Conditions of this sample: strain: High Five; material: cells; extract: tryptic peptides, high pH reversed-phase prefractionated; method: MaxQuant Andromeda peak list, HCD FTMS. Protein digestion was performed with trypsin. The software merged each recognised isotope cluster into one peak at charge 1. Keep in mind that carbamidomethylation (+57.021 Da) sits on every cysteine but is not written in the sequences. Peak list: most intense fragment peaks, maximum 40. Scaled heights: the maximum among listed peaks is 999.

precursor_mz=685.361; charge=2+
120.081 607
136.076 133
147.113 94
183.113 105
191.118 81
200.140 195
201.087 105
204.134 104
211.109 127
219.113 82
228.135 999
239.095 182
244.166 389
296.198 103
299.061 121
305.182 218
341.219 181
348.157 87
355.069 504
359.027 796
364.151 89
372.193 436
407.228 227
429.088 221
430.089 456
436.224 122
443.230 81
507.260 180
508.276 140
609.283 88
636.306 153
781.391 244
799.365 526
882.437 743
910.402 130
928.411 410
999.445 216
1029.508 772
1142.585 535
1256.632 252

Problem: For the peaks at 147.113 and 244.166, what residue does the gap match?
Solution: Observed difference: 97.053. Matching residue: proline (P). Residue mass: 97.053.

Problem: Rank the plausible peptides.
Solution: {"INLFTSWTYPK": "confident, 99%"}

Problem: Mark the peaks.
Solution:
m/z 120.081: imm(F)
m/z 136.076: imm(Y)
m/z 147.113: y1+
m/z 200.140: a2+
m/z 211.109: b2-NH3+
m/z 228.135: b2+
m/z 244.166: y2+
m/z 341.219: b3+
m/z 407.228: y3+
m/z 508.276: y4+
m/z 781.391: y6+
m/z 882.437: y7+
m/z 1029.508: y8+
m/z 1142.585: y9+
m/z 1256.632: y10+

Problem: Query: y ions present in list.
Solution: y1, y2, y3, y4, y6, y7, y8, y9 and y10.

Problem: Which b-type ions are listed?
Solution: b2 and b3.

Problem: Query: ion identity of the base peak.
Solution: At m/z 228.135: b2+, corresponding to the first 2 residues (IN), charge 1+.

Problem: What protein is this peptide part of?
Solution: Ferric-chelate reductase 1 homolog (LOC113495714, A0A7E5VQ45, Trichoplusia ni), residues 289 to 299.